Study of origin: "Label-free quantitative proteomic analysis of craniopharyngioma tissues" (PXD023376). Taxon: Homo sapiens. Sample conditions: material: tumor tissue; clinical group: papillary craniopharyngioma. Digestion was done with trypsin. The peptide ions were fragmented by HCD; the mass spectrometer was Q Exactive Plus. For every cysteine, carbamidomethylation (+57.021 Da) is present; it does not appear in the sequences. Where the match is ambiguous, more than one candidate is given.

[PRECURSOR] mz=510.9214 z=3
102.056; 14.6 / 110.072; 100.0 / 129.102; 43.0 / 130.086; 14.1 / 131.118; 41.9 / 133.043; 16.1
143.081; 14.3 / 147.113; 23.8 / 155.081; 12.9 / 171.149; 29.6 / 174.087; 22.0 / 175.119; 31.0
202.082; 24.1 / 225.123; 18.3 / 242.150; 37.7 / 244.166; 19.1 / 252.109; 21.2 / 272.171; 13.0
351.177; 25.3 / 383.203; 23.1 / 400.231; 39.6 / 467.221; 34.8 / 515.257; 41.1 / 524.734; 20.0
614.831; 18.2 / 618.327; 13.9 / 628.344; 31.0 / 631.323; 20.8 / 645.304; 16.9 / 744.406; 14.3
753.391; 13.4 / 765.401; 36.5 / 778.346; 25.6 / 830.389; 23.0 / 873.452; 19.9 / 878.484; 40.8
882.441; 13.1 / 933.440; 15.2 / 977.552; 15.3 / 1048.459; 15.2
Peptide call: LQAAVDGPMDKKEE
Certainty: 0.60
Other possibilities: anything else (0.40)
Neutral mass: 1529.742 Da
Ions assigned: imm E = 102.056; b2-NH3 = 225.123; b2 = 242.150; y8++ = 467.221; y9++ = 524.734; y12++ = 645.304; y8 = 933.440; y9 = 1048.459